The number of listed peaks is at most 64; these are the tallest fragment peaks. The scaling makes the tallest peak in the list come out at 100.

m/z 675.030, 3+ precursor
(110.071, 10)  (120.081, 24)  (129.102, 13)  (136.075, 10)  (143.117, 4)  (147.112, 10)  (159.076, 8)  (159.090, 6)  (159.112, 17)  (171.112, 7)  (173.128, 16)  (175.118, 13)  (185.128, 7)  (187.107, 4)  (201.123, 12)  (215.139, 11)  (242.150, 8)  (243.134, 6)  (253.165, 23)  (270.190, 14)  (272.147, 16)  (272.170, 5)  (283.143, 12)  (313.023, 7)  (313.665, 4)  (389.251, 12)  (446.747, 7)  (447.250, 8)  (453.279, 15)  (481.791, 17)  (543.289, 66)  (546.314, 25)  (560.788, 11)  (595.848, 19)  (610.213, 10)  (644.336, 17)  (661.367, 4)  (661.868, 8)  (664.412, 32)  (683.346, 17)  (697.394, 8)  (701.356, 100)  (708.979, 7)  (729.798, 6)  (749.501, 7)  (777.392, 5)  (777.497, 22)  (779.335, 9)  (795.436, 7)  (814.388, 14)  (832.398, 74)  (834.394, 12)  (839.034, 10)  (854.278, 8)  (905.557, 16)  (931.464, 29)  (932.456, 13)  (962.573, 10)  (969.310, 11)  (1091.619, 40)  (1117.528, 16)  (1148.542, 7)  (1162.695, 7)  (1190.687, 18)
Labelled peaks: 175.118 y1, 272.170 y2, 543.289 y5, 272.147 y5^2, 644.336 y6, 701.356 y7, 832.398 y8, 931.464 y9, 1117.528 y11, 270.190 b2, 664.412 b6, 777.497 b7, 389.251 b7^2, 905.557 b8, 453.279 b8^2, 962.573 b9, 481.791 b9^2, 1091.619 b10, 546.314 b10^2, 1190.687 b11, 595.848 b11^2, 661.367 b12^2, 313.665 y6-18^2, 683.346 y7-18, 814.388 y8-18, 253.165 b2-17, 749.501 a7, 1162.695 a11, 159.076 internal GT, 173.128 internal SL-28, 201.123 internal SL, 242.150 internal LQ, 661.868 b12^2 isotope
Peptide: LRPPSLLQGEVMGTPSSPR as its M+1 isotope (prob. 0.90)
Formula: C87H148N26O27S
Backbone bonds with an ion: 12 of 18
Species: Homo sapiens
Stretches of unproven order: L1-R2, P3-L6, P15-S17

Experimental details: In terms of species, the sample is from Homo sapiens. Fragmentation was done with HCD.